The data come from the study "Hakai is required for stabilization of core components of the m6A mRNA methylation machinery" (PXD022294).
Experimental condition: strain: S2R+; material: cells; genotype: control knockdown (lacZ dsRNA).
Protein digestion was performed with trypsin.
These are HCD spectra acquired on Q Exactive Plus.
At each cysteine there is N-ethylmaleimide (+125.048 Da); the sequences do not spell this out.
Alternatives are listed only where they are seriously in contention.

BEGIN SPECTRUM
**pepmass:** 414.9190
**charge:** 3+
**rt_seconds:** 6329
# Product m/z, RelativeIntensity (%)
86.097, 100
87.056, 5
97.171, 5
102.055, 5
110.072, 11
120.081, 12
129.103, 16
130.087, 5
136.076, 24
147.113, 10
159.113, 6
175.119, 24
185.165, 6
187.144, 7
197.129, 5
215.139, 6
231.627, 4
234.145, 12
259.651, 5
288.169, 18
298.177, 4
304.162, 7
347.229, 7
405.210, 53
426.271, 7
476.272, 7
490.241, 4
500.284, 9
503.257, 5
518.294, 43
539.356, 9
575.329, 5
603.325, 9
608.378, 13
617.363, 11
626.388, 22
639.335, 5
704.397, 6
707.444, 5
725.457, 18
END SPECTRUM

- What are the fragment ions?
  175.119 (y_1 +R) | 304.162 (y_2 +E) | 405.210 (y_3 +T) | 518.294 (y_4 +L) | 259.651 (y_4++) | 617.363 (y_5 +V) | 704.397 (y_6 +S) | 426.271 (b_4) | 539.356 (b_5 +L) | 626.388 (b_6 +S) | 725.457 (b_7 +V) | 500.284 (y_4-H2O) | 608.378 (b_6-H2O) | 707.444 (b_7-H2O) | 187.144 (internal-TL-CO) | 197.129 (internal-PV) | 215.139 (internal-TL) | 298.177 (internal-PVT) | 86.097 (immonium L/I) | 102.055 (immonium E)

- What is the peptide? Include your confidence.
  * KPVTLSVLTER, 99%
Probably mixed in: ADRFLYEISK, charge 3, m/z 414.56; its peaks: 147.113 (y_1) | 234.145 (y_2) | 347.229 (y_3) | 476.272 (y_4) | 490.241 (b_4) | 603.325 (b_5) | 639.335 (y_5)